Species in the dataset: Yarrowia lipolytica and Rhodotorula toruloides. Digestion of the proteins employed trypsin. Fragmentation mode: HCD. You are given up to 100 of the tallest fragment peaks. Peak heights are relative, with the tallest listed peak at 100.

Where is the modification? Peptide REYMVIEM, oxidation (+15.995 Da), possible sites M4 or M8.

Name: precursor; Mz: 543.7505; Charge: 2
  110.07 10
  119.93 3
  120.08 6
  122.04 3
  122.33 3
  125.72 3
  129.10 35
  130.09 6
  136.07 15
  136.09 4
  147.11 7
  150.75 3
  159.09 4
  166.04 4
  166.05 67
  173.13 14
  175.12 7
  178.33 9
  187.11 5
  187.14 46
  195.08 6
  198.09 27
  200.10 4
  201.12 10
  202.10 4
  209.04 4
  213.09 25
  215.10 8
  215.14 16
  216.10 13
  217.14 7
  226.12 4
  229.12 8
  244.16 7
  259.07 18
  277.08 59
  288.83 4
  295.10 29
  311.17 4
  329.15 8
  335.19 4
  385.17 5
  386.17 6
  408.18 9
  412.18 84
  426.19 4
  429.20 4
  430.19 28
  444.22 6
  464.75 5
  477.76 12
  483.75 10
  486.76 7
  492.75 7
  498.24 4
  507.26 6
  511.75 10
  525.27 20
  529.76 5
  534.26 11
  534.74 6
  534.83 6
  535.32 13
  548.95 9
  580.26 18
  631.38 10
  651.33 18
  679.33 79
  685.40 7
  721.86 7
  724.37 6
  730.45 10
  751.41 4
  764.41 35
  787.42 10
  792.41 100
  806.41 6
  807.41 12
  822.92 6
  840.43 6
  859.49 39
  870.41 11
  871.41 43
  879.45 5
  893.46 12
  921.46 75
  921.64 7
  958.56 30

The modification resides on M8; written in full, REYMVIEM(+15.99). A fit to b5+ at 679.33, b6+ at 792.41 and b7+ at 921.46 is obtained with M8 and not with M4.

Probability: 0.95
Matched peaks:
b6+: 792.41
b5+: 679.33
b7+: 921.46
y1+: 166.05
y2-H2O+: 277.08
a6+: 764.41
y2+: 295.10
b4+: 580.26
a5+: 651.33
imm(Y): 136.07
a7+: 893.46
y3+: 408.18
precursor-H2O++: 534.74
y4+: 507.26